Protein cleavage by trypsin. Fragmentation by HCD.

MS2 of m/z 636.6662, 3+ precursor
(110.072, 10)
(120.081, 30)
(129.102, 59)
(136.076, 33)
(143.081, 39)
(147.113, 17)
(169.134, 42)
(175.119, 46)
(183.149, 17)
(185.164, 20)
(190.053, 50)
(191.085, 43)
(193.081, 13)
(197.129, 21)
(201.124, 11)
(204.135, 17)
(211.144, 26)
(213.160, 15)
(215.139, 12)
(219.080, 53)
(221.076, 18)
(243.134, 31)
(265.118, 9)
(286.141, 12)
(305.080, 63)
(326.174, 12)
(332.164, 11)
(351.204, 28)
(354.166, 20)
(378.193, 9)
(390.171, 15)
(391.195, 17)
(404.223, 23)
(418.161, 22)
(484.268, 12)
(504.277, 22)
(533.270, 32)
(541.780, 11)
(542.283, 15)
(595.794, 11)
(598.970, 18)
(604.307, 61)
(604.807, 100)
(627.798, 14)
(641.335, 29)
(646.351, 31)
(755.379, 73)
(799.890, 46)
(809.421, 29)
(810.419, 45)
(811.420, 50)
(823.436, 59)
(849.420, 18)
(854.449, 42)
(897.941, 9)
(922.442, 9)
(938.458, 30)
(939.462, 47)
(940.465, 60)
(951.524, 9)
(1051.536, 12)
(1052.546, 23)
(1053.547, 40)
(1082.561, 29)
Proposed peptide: LPVSEDTNTKPLFDFGK - 90%
Mods: none
Monoisotopic mass: 1906.9676 Da
Error: +4.8 ppm
Intensity explained: 19%
Backbone bonds with an ion: 8 of 16
Measured neutral mass: 1906.977 Da
Fragment annotation: 147.113 -> y1, 204.135 -> y2, 351.204 -> y3, 823.436 -> y7, 951.524 -> y8, 799.890 -> y14(2+), 849.420 -> y15(2+), 897.941 -> y16(2+), 598.970 -> y16(3+), 211.144 -> b2, 129.102 -> y1-18, 183.149 -> a2, 120.081 -> imm(F)